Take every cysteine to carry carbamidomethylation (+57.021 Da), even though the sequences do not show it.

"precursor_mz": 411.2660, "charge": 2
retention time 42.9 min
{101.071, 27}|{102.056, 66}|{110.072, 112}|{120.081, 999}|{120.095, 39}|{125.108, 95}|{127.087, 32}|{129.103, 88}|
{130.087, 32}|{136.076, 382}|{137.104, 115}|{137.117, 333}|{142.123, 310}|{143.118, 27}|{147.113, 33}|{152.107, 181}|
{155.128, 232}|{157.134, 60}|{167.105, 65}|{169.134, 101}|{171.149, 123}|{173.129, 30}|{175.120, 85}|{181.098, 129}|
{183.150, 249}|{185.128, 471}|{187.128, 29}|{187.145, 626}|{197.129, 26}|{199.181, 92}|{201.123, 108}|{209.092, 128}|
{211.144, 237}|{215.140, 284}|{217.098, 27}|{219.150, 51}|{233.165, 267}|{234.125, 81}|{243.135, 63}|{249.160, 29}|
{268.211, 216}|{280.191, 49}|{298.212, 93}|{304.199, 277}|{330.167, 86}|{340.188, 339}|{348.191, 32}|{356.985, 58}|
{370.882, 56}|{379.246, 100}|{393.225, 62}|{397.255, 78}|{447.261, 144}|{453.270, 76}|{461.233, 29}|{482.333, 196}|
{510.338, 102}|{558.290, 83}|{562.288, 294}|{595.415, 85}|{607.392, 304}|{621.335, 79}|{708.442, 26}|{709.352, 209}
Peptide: LTPLELK(+8.01)
Confidence in the match: tentative, 50%
Alternatives: LTPLEIK(+8.01) [tentative, 50%]
Marked peaks for the leading candidate: 155.128 [y1], 268.211 [y2], 397.255 [y3], 510.338 [y4], 607.392 [y5], 304.199 [y5++], 708.442 [y6], 215.140 [b2], 137.117 [y1-H2O], 379.246 [y3-H2O], 197.129 [b2-H2O], 187.145 [a2], 340.188 [internal PLE], 453.270 [internal PLEL], 102.056 [immonium E]

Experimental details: Sample details: organism: Homo sapiens; hepatitis C virus; strain: Huh7.5; material: cell lysate streptavidin pull-down; extract: biotinylated proteins, streptavidin enrichment, in-gel trypsin digest. Enzymatic digestion was performed using trypsin. Setup: Q Exactive, HCD.